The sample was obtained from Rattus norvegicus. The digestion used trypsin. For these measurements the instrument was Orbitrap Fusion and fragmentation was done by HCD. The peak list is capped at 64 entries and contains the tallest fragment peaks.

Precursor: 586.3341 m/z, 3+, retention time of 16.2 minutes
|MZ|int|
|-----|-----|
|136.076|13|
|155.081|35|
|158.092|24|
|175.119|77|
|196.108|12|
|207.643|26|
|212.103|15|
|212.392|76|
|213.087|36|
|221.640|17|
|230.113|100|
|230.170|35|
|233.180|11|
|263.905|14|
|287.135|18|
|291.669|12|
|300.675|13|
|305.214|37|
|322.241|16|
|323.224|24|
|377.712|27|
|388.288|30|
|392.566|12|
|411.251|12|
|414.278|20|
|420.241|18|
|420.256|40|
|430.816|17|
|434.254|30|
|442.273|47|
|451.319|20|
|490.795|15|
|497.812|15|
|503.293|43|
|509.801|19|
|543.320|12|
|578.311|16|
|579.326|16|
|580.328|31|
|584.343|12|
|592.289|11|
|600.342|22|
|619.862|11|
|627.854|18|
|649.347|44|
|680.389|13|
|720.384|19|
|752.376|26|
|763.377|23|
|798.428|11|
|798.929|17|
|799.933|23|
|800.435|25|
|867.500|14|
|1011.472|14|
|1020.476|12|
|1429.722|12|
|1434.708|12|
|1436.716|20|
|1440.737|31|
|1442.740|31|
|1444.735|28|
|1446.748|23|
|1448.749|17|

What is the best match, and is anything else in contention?
1. [TMTpro]-K[TMTpro]QEMETQVR - confident

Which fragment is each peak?
175.119: y1, 503.293: y4, 763.377: y6, 1020.476: y8, 497.812: b3++, 627.854: b5++, 158.092: y1-NH3, 580.328: prec-H2O+++, 305.214: whole tag

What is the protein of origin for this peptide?
Huntingtin-interacting protein 1-related protein (Hip1r, Q99PW9), residues 989 to 997.

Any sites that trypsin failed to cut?
Cleavage was missed after K1, for a total of 1.